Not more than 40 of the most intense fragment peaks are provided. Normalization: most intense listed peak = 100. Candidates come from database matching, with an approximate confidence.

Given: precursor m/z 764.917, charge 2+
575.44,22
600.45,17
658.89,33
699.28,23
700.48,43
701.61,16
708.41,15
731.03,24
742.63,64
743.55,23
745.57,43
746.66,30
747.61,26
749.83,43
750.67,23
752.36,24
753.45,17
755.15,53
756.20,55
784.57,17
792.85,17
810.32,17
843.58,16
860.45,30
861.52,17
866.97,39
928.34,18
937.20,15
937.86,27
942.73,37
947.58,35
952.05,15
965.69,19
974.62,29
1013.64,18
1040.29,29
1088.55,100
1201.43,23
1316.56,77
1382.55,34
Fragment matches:
| m/z | ion |
|---|---|
| 575.44 | y5+ |
| 658.89 | y12++ |
| 708.41 | y13++ |
| 745.57 | y7+ |
| 756.20 | precursor-H2O++ |
| 784.57 | b7+ |
| 860.45 | y8+ |
| 861.52 | y8+ iso1 |
| 974.62 | y9+ |
| 1088.55 | y10+ |
| 1201.43 | y11+ |
| 1316.56 | y12+ |
| 1382.55 | b13+ |
Top hit: IVDINNDGLSDIIK
P(correct): 99%
Molecular formula: C66H113N17O24 | Theoretical neutral mass: 1527.8144 Da | Intensity explained: 40% | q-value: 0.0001 | Observed mass: 1527.819 Da | Stretches of unproven order: G8-L9, S10-I13

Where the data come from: The study's record names Bathymodiolus thermophilus and Bathymodiolus azoricus. Sample details: material: gill tissue. The peptides result from digestion with trypsin. MS2 resolution: low (0.5 m/z tolerance).